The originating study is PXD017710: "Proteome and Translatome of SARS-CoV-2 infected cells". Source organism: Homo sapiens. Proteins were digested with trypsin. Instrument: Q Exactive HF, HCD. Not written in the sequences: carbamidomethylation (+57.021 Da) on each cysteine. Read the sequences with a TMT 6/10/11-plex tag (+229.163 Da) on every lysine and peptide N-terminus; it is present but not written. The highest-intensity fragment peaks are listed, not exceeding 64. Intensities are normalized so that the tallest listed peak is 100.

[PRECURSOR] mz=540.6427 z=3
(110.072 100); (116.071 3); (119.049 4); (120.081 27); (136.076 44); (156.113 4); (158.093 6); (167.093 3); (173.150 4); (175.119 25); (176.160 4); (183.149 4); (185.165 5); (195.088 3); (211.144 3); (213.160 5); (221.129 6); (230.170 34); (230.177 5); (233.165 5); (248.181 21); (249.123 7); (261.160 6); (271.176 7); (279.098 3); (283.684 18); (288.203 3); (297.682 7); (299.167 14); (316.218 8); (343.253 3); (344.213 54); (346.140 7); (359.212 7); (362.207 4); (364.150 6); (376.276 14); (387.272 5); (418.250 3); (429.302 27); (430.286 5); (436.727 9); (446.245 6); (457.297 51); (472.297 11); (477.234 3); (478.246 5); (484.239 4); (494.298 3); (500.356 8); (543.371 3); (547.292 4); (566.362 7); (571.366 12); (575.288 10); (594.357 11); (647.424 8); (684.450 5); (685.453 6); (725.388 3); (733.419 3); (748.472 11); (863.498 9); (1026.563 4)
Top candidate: NLHYDTFLVIR (prob. 99%)
Modifications: only the fixed ones
Theoretical neutral mass: 1618.9034 Da
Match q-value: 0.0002
Taxon: Homo sapiens
Precursor neutral mass: 1618.906 Da
Order not shown by the fragments: none
Peak annotations:
110.07 → imm. H
120.08 → imm. F
136.08 → imm. Y
158.09 → y1-NH3
175.12 → y1
185.17 → internal LV-CO
213.16 → internal LV
221.13 → internal TF-CO
230.17 → tag ion
233.17 → internal FL-CO
249.12 → internal TF
261.16 → internal FL
271.18 → y2-NH3
279.10 → internal YD
288.20 → y2
297.68 → b3++
316.22 → a1
344.21 → b1
346.14 → internal DTF-H2O
362.21 → internal TFL
364.15 → internal DTF
387.27 → y3
429.30 → a2
436.73 → b5++
457.30 → b2
477.23 → internal DTFL
478.25 → b6-H2O++
500.36 → y4
566.36 → a3
594.36 → b3
647.42 → y5
748.47 → y6
863.50 → y7
1026.56 → y8